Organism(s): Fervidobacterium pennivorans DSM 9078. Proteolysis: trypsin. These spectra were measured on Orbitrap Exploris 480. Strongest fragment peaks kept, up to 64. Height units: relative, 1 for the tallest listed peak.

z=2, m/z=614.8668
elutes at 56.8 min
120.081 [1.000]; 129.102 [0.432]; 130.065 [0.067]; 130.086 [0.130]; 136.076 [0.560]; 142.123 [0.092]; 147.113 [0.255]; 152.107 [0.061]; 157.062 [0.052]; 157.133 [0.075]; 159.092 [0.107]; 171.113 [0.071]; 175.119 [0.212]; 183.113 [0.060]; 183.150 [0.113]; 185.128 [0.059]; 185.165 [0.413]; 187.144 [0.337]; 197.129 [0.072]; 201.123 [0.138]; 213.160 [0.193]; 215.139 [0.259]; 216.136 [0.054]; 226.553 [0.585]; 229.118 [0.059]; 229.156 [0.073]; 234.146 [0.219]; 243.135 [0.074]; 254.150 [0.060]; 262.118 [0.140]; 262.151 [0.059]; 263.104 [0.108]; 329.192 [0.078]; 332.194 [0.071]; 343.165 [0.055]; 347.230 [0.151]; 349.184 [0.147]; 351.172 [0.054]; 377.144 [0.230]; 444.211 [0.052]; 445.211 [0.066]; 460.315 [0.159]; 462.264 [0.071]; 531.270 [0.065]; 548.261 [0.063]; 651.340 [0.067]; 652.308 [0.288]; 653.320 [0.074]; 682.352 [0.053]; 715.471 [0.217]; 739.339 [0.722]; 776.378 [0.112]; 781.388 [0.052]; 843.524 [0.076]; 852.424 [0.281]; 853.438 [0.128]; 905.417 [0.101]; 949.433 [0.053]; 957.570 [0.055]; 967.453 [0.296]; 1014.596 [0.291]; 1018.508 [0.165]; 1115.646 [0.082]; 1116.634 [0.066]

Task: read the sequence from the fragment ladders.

Precursor: m/z 614.8668; charge: 2+; neutral mass: 1227.719 Da.

y series, C-terminal residue first, counted from water plus a proton (19.018):
y1 147.113: +128.095 = K
y2 234.146: +87.033 = S
y3 347.230: +113.084 = L/I
y4 460.315: +113.085 = L/I
y(n) 715.471: +255.156 = a gap that fits R + V (order open)
y(n) 843.524: +128.053 = Q
y(n) 957.570: +114.046 = N
y(n) 1014.596: +57.026 = G
y(n) 1115.646: +101.050 = T
Going from the last y ion to the whole peptide (MH+): 113.08 = L/I

So far the sequence reads LTGNQ[255.156 Da]LLSK, with masses in place of the unread parts. Read L as L or I.

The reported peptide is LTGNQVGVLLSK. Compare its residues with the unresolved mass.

Gap 255.156 -> VGV (255.158)
The peptide's calculated mass is 1227.719 Da.

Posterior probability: 0.99
Fragment ions: 129.102 is y(1)-H2O | 187.144 is a(2) | 1014.596 is y(10) | 215.139 is b(2) | 147.113 is y(1) | 234.146 is y(2) | 715.471 is y(7) | 460.315 is y(4) | 347.230 is y(3) | 130.086 is y(1)-NH3 | 1115.646 is y(11) | 843.524 is y(8) | 653.320 is b(7)-NH3 | 197.129 is b(2)-H2O | 254.150 is b(3)-H2O | 957.570 is y(9) | 216.136 is y(2)-H2O